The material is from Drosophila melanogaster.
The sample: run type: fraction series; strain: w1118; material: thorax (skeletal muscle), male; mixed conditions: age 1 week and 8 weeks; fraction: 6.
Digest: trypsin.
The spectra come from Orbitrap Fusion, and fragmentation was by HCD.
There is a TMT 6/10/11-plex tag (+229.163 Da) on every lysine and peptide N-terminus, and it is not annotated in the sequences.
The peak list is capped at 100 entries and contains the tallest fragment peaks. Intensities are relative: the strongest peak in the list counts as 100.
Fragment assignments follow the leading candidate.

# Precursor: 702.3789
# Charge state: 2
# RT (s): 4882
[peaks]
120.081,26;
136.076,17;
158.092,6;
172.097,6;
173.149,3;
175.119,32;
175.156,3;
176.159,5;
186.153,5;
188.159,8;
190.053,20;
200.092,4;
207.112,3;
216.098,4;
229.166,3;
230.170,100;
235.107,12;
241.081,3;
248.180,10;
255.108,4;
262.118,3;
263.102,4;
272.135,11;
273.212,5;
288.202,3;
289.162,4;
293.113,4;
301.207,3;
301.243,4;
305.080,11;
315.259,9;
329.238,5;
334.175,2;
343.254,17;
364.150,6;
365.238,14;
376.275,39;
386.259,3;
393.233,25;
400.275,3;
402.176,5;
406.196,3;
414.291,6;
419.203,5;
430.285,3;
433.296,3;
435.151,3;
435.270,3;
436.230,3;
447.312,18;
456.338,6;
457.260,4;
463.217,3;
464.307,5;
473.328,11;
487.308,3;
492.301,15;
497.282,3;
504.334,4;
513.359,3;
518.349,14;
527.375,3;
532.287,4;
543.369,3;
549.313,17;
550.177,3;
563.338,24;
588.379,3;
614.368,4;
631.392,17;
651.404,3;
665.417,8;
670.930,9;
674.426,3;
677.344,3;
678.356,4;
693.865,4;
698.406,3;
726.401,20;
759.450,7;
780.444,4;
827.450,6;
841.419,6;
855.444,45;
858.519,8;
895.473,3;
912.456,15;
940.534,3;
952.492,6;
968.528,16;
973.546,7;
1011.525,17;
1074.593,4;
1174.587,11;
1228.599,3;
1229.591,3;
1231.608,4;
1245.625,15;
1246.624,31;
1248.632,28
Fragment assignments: 175.119 [y(1)+ +R], 289.162 [y(2)+ +N], 436.230 [y(3)+ +F], 549.313 [y(4)+ +L], 678.356 [y(5)+ +E], 841.419 [y(6)+ +Y], 912.456 [y(7)+ +A], 1011.525 [y(8)+ +V], 393.233 [b(1)+ +Y], 492.301 [b(2)+ +V], 563.338 [b(3)+ +A], 726.401 [b(4)+ +Y], 855.444 [b(5)+ +E], 968.528 [b(6)+ +L], 158.092 [y(1)-NH3+], 272.135 [y(2)-NH3+], 419.203 [y(3)-NH3+], 532.287 [y(4)-NH3+], 365.238 [a(1)+], 464.307 [a(2)+], 698.406 [a(4)+], 827.450 [a(5)+], 940.534 [a(6)+], 693.865 [prec-NH3++], 334.175 [internal VAY], 364.150 [internal AYE], 406.196 [internal YEL], 463.217 [internal VAYE], 120.081 [imm(F)], 136.076 [imm(Y)], 230.170 [intact tag]
Shortlist:
  YVAYELFNR: 99%
Calculated mass: 1402.7448 Da | Precursor error: -1.1 ppm | Cleavages seen: 8 of 8 | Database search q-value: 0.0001 | Protein: Dual specificity calcium/calmodulin-dependent 3',5'-cyclic nucleotide phosphodiesterase 1 (Pde1c, B7YZV4) | Residues: 428-436 | Observed mass: 1402.743 Da | Stretches of unproven order: none